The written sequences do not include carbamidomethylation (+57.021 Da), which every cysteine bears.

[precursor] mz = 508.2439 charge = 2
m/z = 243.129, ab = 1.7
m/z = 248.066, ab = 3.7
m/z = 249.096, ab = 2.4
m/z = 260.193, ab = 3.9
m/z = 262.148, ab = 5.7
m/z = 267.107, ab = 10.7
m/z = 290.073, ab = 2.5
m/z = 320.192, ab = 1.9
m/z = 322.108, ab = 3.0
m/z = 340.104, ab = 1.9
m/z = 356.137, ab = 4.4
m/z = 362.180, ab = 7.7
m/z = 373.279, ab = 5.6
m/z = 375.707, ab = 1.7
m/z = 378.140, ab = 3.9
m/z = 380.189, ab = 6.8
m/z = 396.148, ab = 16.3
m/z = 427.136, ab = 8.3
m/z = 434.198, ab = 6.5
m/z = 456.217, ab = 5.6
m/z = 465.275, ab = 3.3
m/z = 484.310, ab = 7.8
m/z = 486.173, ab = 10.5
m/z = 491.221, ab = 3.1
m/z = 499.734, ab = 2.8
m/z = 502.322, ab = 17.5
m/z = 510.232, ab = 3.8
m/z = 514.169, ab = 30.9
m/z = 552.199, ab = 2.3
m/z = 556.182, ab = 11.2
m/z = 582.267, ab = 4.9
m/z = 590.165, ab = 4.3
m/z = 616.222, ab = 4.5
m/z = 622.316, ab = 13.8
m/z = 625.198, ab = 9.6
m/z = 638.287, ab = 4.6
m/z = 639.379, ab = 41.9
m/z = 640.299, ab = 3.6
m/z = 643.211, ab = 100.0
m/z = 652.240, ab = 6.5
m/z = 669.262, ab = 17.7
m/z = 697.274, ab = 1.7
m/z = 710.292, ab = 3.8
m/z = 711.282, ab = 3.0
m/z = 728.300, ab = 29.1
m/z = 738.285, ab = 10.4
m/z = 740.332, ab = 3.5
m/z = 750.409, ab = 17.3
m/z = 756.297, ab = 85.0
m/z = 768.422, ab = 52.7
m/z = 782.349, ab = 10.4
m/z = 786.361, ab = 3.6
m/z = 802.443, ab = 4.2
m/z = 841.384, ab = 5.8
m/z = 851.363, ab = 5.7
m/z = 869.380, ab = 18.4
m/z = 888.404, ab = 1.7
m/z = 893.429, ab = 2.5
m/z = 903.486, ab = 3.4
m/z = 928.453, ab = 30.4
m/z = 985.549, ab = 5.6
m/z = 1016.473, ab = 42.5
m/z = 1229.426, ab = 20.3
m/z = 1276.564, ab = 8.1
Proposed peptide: SCEHELLK - 99%
Elemental formula: C42H70N12O15S
Calculated monoisotopic mass: 1014.4804 Da
Error: -7.1 ppm
Explained intensity: 73%
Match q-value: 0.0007
From protein: Cysteine-rich secretory protein 1 (Crisp1, Q03401)
Residues: 223-230
Protein's organism: Mus musculus
Neutral mass: 1014.473 Da
Peptide ends: one end was not made by the enzyme
Fragment annotation: b2 at 248.066 | internal-EH-H2O at 249.096 | y2 at 260.193 | internal-EH at 267.107 | y5++ at 320.192 | b5++ at 322.108 | internal-HEL-H2O at 362.180 | y3 at 373.279 | y6-H2O++ at 375.707 | internal-EHE-H2O at 378.140 | internal-HEL at 380.189 | internal-EHE at 396.148 | internal-CEH at 427.136 | y7-NH3++ at 456.217 | y4-H2O at 484.310 | a4 at 486.173 | precursor-NH3++ at 499.734 | y4 at 502.322 | b4 at 514.169 | internal-CEHE at 556.182 | b5-H2O at 625.198 | y5 at 639.379 | b5 at 643.211 | a6 at 728.300 | b6-H2O at 738.285 | y6-H2O at 750.409 | b6 at 756.297 | y6 at 768.422 | a7 at 841.384 | b7-H2O at 851.363 | b7 at 869.380 | y7 at 928.453

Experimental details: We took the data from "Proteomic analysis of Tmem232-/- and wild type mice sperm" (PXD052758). The sample under study is from Mus musculus. Sample conditions: material: sperm from caudal epididymis; time: 8 weeks old; multiplexed genotypes: Tmem232 knockout and wild type. The proteins were cleaved with trypsin. Spectra were acquired on timsTOF Pro. Fragment peaks have been charge-reduced to 1+ wherever their charge could be determined.